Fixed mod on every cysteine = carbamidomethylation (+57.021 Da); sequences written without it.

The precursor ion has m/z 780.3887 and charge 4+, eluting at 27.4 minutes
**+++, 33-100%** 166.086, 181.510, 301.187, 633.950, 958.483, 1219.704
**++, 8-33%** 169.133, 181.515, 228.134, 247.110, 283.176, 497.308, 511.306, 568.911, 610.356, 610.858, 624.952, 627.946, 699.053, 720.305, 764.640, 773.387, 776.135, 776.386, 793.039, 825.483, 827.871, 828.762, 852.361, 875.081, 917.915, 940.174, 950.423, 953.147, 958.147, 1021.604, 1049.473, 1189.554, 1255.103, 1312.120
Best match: VM[+15.9949]EM[+15.9949]LSNAHTDTFGHPVPTPVTLNPVPGK, 90%
Modifications: oxidation on M2 and oxidation on M4
Formula: C137H216N36O43S2
Monoisotopic mass: 3117.5263 Da
Explained intensity: 56%
Cleavages seen: 7 of 28
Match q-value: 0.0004
Observed mass: 3117.526 Da
Peak assignments:
228.134	int LN
247.110	b2
283.176	y3-18
301.187	y3
497.308	y5
511.306	y10^2+
610.356	y12^2+
610.858	y12^2+ isotope
633.950	b17^3+
776.135	precursor-17^4+
776.386	precursor-17^4+ isotope
825.483	y8
852.361	b15^2+
950.423	b17^2+
958.147	y27^3+
958.483	y27^3+ isotope
1021.604	y10
1049.473	b19^2+
1219.704	y12

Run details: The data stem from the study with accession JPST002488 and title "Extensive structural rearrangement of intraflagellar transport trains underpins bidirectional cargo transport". The sample was prepared from Chlamydomonas reinhardtii. Experimental condition: strain: CC-4422 (dhc1b-3, mt+); genotype: dhc1b-3 temperature-sensitive dynein-2 heavy chain mutant; material: cilia; treatment: 34 °C for 10 hours, in situ DSSO cross-linking; medium: Tris-acetate-phosphate (TAP); extract: DSSO cross-linked peptides, size exclusion chromatography fraction; fraction: SEC A4. Digestion of the proteins employed trypsin. The measurements were made on Orbitrap Eclipse.